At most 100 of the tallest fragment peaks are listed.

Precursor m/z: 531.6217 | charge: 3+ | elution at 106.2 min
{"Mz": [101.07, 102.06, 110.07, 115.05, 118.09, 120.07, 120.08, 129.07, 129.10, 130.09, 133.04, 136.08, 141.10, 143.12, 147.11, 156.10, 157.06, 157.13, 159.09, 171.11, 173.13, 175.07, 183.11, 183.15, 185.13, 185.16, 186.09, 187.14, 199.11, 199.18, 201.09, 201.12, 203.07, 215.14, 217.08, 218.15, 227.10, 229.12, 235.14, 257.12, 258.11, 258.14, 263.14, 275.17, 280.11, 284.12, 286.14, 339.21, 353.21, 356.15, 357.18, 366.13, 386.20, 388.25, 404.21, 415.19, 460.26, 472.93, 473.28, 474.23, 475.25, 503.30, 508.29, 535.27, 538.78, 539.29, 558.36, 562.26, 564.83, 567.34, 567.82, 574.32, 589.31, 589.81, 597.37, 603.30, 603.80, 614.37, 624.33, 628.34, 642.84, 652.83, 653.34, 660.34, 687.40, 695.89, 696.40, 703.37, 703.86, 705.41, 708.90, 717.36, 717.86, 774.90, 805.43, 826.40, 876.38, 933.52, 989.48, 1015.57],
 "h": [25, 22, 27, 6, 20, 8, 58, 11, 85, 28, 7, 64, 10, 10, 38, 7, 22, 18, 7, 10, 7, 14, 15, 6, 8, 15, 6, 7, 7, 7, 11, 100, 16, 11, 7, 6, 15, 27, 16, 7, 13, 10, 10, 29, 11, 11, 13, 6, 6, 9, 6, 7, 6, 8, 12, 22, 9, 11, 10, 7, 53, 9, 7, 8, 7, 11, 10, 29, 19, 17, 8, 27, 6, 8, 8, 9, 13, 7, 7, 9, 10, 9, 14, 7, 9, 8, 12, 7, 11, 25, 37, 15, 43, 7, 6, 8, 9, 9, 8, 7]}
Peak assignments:
m/z 147.11: y1 +K
m/z 275.17: y2 +Q
m/z 388.25: y3 +L
m/z 558.36: y5 +AV
m/z 1015.57: y9
m/z 508.29: y9^2+
m/z 564.83: y10^2+ +I
m/z 614.37: y11^2+ +V
m/z 695.89: y12^2+ +Y
m/z 203.07: b2 +SD
m/z 366.13: b3 +Y
m/z 603.30: b11^2+
m/z 129.10: y1-H2O
m/z 130.09: y1-NH3
m/z 258.14: y2-NH3
m/z 175.07: a2
m/z 101.07: Imm-Q
m/z 136.08: Imm-Y
m/z 603.80: b11^2+ isotope
Proposed peptide: SDYVIDDKVAVLQK (prob. 99%)
PTMs: none
Elemental formula: C71H117N17O24
Monoisotopic mass: 1591.8457 Da
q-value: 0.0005
Protein match: SH3 and multiple ankyrin repeat domains protein 3 (SHANK3, Q9BYB0)
Position in protein: 638-651
Protein's organism: Homo sapiens
Termini: one end was not made by the enzyme
Residues whose order the peaks leave open: S1-D2, D6-V9, A10-V11

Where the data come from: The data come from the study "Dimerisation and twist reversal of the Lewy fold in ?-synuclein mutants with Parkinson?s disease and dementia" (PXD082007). Material from Homo sapiens was analysed. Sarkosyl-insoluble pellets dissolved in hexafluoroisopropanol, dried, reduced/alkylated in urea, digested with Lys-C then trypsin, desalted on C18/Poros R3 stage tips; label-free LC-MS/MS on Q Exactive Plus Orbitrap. Digestion protease: trypsin. Ions fragmented via HCD.